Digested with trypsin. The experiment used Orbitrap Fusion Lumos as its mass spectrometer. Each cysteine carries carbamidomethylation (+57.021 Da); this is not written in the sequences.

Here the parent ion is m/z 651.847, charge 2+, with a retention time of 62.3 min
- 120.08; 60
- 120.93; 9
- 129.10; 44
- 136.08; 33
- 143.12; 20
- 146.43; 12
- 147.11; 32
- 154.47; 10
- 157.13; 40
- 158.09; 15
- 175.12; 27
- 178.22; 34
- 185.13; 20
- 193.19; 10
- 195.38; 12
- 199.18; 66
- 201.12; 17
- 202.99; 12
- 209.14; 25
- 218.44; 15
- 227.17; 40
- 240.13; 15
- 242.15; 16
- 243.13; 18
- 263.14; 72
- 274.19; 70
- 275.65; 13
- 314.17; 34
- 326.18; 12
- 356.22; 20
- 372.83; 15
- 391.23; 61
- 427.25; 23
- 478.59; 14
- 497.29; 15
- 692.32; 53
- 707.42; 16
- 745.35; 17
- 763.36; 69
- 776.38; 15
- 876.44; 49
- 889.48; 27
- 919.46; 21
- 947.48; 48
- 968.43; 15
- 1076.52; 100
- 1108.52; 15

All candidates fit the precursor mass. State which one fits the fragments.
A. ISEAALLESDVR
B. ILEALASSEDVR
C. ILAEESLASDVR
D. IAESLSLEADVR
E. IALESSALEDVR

B (ILEALASSEDVR).

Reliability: 99%
Annotation: 157.13: int. AL-CO; 158.09: y1-NH3; 175.12: y1; 185.13: int. AL; 199.18: a2; 227.17: b2; 243.13: int. LE; 274.19: y2; 314.17: int. LEA; 356.22: b3; 427.25: b4; 692.32: y6; 745.35: y7-H2O; 763.36: y7; 876.44: y8; 947.48: y9; 1076.52: y10